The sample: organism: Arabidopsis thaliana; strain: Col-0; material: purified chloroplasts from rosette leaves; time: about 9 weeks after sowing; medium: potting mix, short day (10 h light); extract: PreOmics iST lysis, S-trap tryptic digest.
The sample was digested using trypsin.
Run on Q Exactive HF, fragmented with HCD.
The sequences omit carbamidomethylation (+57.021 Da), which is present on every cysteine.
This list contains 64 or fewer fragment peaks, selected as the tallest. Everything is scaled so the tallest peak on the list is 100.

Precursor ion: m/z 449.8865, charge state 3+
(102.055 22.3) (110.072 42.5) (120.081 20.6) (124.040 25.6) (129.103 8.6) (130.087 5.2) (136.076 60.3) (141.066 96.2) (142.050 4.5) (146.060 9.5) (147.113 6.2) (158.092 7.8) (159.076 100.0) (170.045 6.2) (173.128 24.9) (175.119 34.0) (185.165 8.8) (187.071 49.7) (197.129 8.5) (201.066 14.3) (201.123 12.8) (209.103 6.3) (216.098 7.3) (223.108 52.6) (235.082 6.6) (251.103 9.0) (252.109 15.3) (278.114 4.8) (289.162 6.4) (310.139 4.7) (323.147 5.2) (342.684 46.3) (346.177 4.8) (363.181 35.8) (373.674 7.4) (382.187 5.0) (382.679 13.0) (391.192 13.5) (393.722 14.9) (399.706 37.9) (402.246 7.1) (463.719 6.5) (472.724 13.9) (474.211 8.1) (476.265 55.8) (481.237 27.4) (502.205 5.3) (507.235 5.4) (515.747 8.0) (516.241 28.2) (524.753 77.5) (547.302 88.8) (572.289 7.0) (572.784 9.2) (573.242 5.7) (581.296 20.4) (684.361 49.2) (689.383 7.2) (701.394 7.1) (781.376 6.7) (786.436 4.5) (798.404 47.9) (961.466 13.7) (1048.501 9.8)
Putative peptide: GELSYNHALGMR
Posterior probability: 0.99
Other possibilities: none
Mods: none
Monoisotopic mass: 1346.6401 Da
Bonds covered: 9 of 11
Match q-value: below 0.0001
Precursor neutral mass: 1346.638 Da
Peak assignments:
| m/z | ion |
|---|---|
| 175.119 | y1 |
| 363.181 | y3 |
| 476.265 | y4 |
| 547.302 | y5 |
| 684.361 | y6 |
| 342.684 | y6++ |
| 798.404 | y7 |
| 399.706 | y7++ |
| 961.466 | y8 |
| 481.237 | y8++ |
| 1048.501 | y9 |
| 524.753 | y9++ |
| 581.296 | y10++ |
| 187.071 | b2 |
| 158.092 | y1-NH3 |
| 781.376 | y7-NH3 |
| 391.192 | y7-NH3++ |
| 472.724 | y8-NH3++ |
| 515.747 | y9-H2O++ |
| 516.241 | y9-NH3++ |
| 572.289 | y10-H2O++ |
| 572.784 | y10-NH3++ |
| 159.076 | a2 |
| 173.128 | internal LS-CO |
| 201.123 | internal LS |
| 209.103 | internal HA |
| 223.108 | internal SY-CO |
| 251.103 | internal SY |
| 252.109 | internal NH |
| 278.114 | internal YN |
| 323.147 | internal NHA |
| 502.205 | internal SYNH |
| 102.055 | imm E |
| 110.072 | imm H |
| 136.076 | imm Y |